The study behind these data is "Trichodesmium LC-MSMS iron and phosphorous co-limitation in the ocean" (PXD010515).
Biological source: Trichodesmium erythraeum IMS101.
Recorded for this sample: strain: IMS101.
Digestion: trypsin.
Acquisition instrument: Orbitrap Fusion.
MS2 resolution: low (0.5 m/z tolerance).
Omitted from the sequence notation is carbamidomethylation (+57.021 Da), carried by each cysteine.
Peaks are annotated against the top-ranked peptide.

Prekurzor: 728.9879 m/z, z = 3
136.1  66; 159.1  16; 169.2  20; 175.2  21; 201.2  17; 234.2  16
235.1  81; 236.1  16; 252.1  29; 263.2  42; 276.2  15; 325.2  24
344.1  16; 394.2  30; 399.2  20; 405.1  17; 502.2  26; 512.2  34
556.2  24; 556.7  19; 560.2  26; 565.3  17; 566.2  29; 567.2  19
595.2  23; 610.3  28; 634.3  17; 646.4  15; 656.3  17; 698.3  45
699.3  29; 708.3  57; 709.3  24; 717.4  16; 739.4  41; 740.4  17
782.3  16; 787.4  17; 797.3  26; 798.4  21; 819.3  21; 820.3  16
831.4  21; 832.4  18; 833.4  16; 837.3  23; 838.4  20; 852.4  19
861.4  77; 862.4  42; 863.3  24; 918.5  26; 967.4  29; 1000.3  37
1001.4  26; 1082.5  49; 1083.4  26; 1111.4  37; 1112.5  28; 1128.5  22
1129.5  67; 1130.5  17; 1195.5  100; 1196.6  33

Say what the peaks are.
* 136.1 = immonium Y
* 159.1 = immonium W
* 234.2 = y2
* 252.1 = b2
* 394.2 = y3
* 399.2 = b3
* 512.2 = b4
* 698.3 = b5
* 708.3 = y6
* 709.3 = y6 M+1
* 739.4 = b11++
* 819.3 = y7-H2O
* 837.3 = y7
* 861.4 = b6
* 862.4 = b6 M+1
* 967.4 = y15++ or b15-H2O++
* 1000.3 = y8
* 1001.4 = y8 M+1
* 1128.5 = y9

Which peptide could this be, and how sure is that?
NHM[Oxidation]LWYPVQYEGQECSK
Confidence: secure

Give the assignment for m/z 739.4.
Identity of m/z 739.4: b11++ - the first 11 residues (NHMLWYPVQYE), charge 2+.